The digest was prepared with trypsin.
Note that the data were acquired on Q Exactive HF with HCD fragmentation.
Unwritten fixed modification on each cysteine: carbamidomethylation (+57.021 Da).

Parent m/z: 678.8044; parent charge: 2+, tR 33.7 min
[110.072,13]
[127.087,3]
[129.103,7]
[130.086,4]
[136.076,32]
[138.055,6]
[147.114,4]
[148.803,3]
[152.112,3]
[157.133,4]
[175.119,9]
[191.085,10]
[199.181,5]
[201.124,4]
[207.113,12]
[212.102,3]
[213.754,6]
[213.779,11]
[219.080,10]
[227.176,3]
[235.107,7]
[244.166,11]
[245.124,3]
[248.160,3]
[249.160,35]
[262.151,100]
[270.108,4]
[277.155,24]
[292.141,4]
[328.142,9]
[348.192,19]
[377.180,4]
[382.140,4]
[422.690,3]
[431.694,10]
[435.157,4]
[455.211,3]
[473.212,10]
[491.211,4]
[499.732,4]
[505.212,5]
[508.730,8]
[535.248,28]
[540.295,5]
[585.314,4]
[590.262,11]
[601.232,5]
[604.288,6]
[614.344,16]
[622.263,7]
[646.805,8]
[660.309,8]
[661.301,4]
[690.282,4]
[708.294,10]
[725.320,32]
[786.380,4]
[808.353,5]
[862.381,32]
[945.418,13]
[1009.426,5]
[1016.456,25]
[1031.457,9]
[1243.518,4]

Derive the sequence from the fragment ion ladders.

The uncharged mass of the precursor at m/z 678.8044 (2+) is 1355.594 Da.

y series from the C-terminal end, starting value H2O + H+ (19.018):
y1 175.119: +156.101 = R
y2 262.151: +87.032 = S
y3 377.180: +115.029 = D
y5 535.248: +158.068 = maybe A + S, or G + T; order not shown
y6 725.320: +190.072 = W(+3.99)
y7 862.381: +137.061 = H
y8 1009.426: +147.045 = M(+15.99)
y10 1243.518: +234.092 = maybe A + Y, or F + S, or H + P; order not shown
MH+ - last y ion: 113.08 = L/I

Stepping through the b ions from the N-terminus, beginning from a proton (1.007):
b2 277.155: +276.148 = maybe L/I + Y; order not shown
b3 348.192: +71.037 = A

From b 277.155, y 1243.518 and the neutral mass: 163.06 = Y

These steps get as far as LYAM(ox)HW(kyn)[158.068]DSR, leaving the gaps open. L stands for leucine or isoleucine, which have the same mass.

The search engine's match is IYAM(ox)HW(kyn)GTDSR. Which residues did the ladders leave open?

Gap 158.068 -> GT (158.069)
The peptide's calculated mass is 1355.593 Da.

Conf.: 90%
Peaks accounted for: 262.151 y2, 249.160 a2, 725.320 y6, 862.381 y7, 136.076 immonium Y, 535.248 y5, 1016.456 y9-CH4SO, 277.155 b2, 348.192 b3, 945.418 y8-CH4SO, 110.072 immonium H, 207.113 int(YA-CO), 590.262 y10-CH4SO 2+, 431.694 y7 2+, 219.080 int(AM(ox)), 191.085 int(AM(ox)-CO), 708.294 y6-NH3, 473.212 y8-CH4SO 2+, 328.142 int(HW(kyn)), 175.119 y1, 1031.457 b9-CH4SO, 646.805 precursor-CH4SO 2+, 622.263 y10 2+, 235.107 int(YA), 505.212 y8 2+, 1009.426 y8, 377.180 y3, 1243.518 y10, 422.690 y7-H2O 2+, 245.124 y2-NH3